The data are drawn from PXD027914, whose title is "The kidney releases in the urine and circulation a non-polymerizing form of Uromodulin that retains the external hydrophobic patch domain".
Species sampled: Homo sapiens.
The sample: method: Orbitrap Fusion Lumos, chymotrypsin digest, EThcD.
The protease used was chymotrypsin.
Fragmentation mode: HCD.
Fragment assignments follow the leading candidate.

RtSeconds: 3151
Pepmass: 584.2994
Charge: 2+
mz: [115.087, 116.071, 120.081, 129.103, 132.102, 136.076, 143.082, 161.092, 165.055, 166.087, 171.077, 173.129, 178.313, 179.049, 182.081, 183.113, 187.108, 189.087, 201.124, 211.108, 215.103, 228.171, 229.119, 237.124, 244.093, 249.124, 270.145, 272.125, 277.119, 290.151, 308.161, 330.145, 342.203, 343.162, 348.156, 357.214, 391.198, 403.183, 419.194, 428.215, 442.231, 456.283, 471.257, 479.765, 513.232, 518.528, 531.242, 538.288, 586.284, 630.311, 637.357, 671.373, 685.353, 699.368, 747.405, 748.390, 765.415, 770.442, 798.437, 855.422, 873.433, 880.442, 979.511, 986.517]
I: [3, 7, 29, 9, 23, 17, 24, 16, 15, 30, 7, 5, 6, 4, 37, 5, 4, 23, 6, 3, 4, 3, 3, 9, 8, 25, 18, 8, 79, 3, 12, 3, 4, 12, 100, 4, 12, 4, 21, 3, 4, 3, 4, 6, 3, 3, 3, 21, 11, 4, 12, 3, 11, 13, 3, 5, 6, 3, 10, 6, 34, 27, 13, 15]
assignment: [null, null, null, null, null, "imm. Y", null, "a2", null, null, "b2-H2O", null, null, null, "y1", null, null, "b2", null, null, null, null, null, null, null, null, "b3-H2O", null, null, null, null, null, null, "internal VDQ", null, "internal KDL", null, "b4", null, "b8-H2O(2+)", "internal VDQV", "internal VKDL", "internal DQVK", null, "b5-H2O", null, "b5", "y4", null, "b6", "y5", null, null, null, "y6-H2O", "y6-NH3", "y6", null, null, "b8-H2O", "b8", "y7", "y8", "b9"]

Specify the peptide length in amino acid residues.
10 residues.

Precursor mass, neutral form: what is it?
By the relation M = (m/z − 1.00728) × 2, M is 1166.584 Da.

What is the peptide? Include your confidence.
STVDQVKDLY, 99%